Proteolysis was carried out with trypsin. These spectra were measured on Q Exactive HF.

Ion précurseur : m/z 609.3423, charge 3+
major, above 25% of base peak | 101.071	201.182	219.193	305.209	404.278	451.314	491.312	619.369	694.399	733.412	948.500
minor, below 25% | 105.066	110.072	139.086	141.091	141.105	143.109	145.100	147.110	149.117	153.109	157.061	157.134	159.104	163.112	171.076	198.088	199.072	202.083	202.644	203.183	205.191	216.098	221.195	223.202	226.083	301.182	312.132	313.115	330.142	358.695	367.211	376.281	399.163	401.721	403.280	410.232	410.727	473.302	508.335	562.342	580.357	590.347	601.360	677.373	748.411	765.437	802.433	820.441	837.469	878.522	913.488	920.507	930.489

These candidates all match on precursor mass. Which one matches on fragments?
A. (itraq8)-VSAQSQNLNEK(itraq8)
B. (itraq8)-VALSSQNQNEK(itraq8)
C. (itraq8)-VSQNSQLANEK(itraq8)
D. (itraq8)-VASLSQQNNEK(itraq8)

C fits best.

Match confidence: 0.99
Assignments:
b(1) 404.28
y(1) 451.31
b(3) 619.37
tag ion 305.21
Imm-Q 101.07
b(6) 948.50
b(4) 733.41
y(3) 694.40
b(2) 491.31
SQ internal 216.10
y(4) 765.44
b(5) 820.44
y(2) 580.36
b(5)-H2O 802.43
b(2)-H2O 473.30
b(3)-H2O 601.36
a(1) 376.28
NS internal 202.08
y(5) 878.52
b(6)-H2O 930.49
y(2)-H2O 562.34
y(3)-NH3 677.37
y(4)-NH3 748.41
a(6) 920.51